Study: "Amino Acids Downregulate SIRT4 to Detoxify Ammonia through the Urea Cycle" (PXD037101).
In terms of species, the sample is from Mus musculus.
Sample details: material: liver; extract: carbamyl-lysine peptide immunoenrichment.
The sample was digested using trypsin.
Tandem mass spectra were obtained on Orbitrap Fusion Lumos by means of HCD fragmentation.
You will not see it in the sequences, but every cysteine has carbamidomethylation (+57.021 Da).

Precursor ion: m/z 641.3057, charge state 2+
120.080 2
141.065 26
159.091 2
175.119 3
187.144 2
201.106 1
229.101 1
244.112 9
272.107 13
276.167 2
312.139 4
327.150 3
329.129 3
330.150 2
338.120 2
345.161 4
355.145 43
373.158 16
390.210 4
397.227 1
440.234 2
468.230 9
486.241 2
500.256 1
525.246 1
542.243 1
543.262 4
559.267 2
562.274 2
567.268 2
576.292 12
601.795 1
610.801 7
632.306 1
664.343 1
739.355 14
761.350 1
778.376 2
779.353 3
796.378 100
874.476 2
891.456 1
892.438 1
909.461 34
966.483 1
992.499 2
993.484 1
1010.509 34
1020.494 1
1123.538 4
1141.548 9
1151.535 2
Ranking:
1. (carb)-PMTLGYWNTR (confidence 80%)
Fragment matches:
b1: 141.065
imm(W): 159.091
y1: 175.119
a2: 244.112
b2: 272.107
y2: 276.167
a3: 345.161
b3-H2O: 355.145
b3: 373.158
y3: 390.210
b4-H2O: 468.230
b4: 486.241
b5-H2O: 525.246
b5: 543.262
y4-NH3: 559.267
y9-H2O^2: 562.274
y4: 576.292
precursor-H2O^2: 632.306
y5: 739.355
y6-NH3: 779.353
y6: 796.378
y7-H2O: 891.456
y7-NH3: 892.438
y7: 909.461
y8-H2O: 992.499
y8-NH3: 993.484
y8: 1010.509
y9-H2O: 1123.538
y9: 1141.548